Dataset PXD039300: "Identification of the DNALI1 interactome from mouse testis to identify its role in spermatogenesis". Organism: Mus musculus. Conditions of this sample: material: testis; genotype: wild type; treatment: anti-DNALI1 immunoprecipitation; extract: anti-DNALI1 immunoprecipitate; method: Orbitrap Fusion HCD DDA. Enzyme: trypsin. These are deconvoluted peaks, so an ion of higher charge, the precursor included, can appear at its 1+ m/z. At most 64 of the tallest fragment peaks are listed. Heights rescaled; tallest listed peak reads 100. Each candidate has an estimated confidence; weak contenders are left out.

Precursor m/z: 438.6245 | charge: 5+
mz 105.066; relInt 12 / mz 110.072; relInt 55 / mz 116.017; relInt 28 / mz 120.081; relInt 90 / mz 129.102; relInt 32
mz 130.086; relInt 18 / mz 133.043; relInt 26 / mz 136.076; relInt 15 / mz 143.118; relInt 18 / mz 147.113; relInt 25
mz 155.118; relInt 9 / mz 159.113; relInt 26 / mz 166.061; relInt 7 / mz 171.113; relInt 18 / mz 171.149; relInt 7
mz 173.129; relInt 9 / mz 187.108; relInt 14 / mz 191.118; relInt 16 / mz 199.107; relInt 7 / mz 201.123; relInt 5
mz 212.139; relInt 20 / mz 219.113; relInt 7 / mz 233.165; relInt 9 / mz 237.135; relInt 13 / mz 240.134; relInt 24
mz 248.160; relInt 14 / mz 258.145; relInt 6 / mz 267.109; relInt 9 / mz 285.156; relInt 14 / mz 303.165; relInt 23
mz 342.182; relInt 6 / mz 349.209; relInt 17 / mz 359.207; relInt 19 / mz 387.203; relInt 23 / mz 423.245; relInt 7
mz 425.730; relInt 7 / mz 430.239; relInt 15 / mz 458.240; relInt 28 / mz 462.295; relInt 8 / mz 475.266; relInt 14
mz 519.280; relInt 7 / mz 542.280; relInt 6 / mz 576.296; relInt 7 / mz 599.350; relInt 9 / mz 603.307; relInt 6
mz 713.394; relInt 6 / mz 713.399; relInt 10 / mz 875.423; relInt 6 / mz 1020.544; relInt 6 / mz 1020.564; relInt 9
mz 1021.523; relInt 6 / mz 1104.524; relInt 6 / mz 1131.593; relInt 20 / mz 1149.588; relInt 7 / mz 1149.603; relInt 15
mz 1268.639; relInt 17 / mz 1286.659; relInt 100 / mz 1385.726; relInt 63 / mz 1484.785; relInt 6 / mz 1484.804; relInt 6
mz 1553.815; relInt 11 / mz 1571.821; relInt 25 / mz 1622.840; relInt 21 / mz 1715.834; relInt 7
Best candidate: GSLFAC[Carbamidomethyl]S[Dehydrated]VVHEGLHNHLTTK [about even]; GS[Dehydrated]LFAC[Carbamidomethyl]SVVHEGLHNHLTTK [less likely]; GSLFAC[Carbamidomethyl]SVVHE[Dehydrated]GLHNHLTTK [less likely]
Too few site-determining ions to place the modification firmly.
Precursor neutral mass: 2188.086 Da
Assigned peaks for the first candidate:
mz 105.066; relInt 12; ion n/a / mz 110.072; relInt 55; ion Imm-H / mz 116.017; relInt 28; ion n/a / mz 120.081; relInt 90; ion Imm-F / mz 129.102; relInt 32; ion y(1)-H2O
mz 130.086; relInt 18; ion y(1)-NH3 / mz 133.043; relInt 26; ion Imm-C(cam) / mz 136.076; relInt 15; ion n/a / mz 143.118; relInt 18; ion internal GL-CO / mz 147.113; relInt 25; ion y(1)
mz 155.118; relInt 9; ion n/a / mz 159.113; relInt 26; ion n/a / mz 166.061; relInt 7; ion n/a / mz 171.113; relInt 18; ion internal GL / mz 171.149; relInt 7; ion n/a
mz 173.129; relInt 9; ion internal SL-CO / mz 187.108; relInt 14; ion n/a / mz 191.118; relInt 16; ion internal FA-CO / mz 199.107; relInt 7; ion n/a / mz 201.123; relInt 5; ion internal SL
mz 212.139; relInt 20; ion n/a / mz 219.113; relInt 7; ion internal FA / mz 233.165; relInt 9; ion n/a / mz 237.135; relInt 13; ion internal VH / mz 240.134; relInt 24; ion b(3)-H2O
mz 248.160; relInt 14; ion y(2) / mz 258.145; relInt 6; ion b(3) / mz 267.109; relInt 9; ion internal HE / mz 285.156; relInt 14; ion n/a / mz 303.165; relInt 23; ion n/a
mz 342.182; relInt 6; ion n/a / mz 349.209; relInt 17; ion y(3) / mz 359.207; relInt 19; ion n/a / mz 387.203; relInt 23; ion b(4)-H2O / mz 423.245; relInt 7; ion n/a
mz 425.730; relInt 7; ion y(7)^2+ / mz 430.239; relInt 15; ion n/a / mz 458.240; relInt 28; ion b(5)-H2O / mz 462.295; relInt 8; ion y(4) / mz 475.266; relInt 14; ion n/a
mz 519.280; relInt 7; ion n/a / mz 542.280; relInt 6; ion n/a / mz 576.296; relInt 7; ion n/a / mz 599.350; relInt 9; ion y(5) / mz 603.307; relInt 6; ion n/a
mz 713.394; relInt 6; ion y(6) / mz 713.399; relInt 10; ion n/a / mz 875.423; relInt 6; ion n/a / mz 1020.544; relInt 6; ion n/a / mz 1020.564; relInt 9; ion y(9)
mz 1021.523; relInt 6; ion n/a / mz 1104.524; relInt 6; ion n/a / mz 1131.593; relInt 20; ion y(10)-H2O / mz 1149.588; relInt 7; ion n/a / mz 1149.603; relInt 15; ion y(10)
mz 1268.639; relInt 17; ion y(11)-H2O / mz 1286.659; relInt 100; ion y(11) / mz 1385.726; relInt 63; ion y(12) / mz 1484.785; relInt 6; ion n/a / mz 1484.804; relInt 6; ion y(13)
mz 1553.815; relInt 11; ion y(14) / mz 1571.821; relInt 25; ion n/a / mz 1622.840; relInt 21; ion n/a / mz 1715.834; relInt 7; ion n/a